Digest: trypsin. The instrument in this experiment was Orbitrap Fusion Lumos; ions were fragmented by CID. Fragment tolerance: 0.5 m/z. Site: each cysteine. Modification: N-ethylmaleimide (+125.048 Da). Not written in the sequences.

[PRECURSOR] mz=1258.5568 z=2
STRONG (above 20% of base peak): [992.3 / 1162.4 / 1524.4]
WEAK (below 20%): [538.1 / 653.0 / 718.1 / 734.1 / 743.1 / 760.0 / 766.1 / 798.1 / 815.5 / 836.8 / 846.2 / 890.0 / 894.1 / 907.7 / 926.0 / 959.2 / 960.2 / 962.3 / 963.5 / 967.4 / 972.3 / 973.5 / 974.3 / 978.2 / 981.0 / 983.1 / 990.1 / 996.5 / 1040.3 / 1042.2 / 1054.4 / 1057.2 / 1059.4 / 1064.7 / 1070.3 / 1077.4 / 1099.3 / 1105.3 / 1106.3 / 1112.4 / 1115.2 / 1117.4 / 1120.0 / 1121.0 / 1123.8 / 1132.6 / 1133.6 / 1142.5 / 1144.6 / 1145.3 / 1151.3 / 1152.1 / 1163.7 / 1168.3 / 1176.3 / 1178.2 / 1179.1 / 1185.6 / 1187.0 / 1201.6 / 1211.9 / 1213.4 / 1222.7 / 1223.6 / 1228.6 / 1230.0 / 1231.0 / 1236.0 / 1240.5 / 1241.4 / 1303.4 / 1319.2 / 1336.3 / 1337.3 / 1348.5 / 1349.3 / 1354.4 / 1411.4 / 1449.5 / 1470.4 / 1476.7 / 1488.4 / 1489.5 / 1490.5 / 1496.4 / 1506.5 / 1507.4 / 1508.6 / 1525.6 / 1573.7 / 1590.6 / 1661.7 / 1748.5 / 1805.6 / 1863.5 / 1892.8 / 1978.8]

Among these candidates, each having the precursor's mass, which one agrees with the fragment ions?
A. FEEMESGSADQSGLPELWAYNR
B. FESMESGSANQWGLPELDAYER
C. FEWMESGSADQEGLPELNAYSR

B, sequence FESMESGSANQWGLPELDAYER. A count of matched b and y ions gives 5 for A, 23 for B and 2 for C.

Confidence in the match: 0.99
Fragment ions: 538.1 y4; 974.3 y8-H2O; 992.3 y8; 1040.3 b10; 1077.4 y19++; 1105.3 y9; 1106.3 y9 isotope; 1151.3 b11-NH3; 1162.4 y10; 1168.3 b11; 1337.3 b12-NH3; 1348.5 y11; 1354.4 b12; 1411.4 b13; 1476.7 y12; 1506.5 b14-H2O; 1524.4 b14; 1525.6 b14 isotope; 1590.6 y13; 1661.7 y14; 1805.6 y16; 1892.8 y17; 1978.8 b18